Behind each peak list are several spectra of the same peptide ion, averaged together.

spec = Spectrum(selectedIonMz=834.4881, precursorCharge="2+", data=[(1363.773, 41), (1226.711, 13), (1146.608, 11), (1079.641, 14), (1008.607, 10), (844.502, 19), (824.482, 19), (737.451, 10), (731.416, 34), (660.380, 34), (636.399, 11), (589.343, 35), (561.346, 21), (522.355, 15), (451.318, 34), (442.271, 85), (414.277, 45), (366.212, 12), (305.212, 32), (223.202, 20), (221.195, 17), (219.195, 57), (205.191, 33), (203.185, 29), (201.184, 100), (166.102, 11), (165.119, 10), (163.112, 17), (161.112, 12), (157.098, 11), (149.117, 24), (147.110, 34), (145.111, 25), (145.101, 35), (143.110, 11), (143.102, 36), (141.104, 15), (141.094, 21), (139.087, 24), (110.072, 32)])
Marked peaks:
451.318  y1
522.355  y2
636.399  y3
737.451  y4
824.482  y5
1008.607  y7
1079.641  y8
1226.711  y9
442.271  b1
589.343  b2
660.380  b3
731.416  b4
844.502  b5
414.277  a1
561.346  a2
110.072  H immonium
305.212  whole tag
Rank 1: [iTRAQ8plex]-HFAALSTNAK[iTRAQ8plex]
Confidence in the match: 99%
Could also be: none found
Molecular formula: C61[13C]14H122N20[15N]2O20
Intensity explained: 43%
Cleavages seen: 9 of 9
Taxon: Escherichia coli

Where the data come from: Material from Escherichia coli was analysed. Fragmentation: HCD.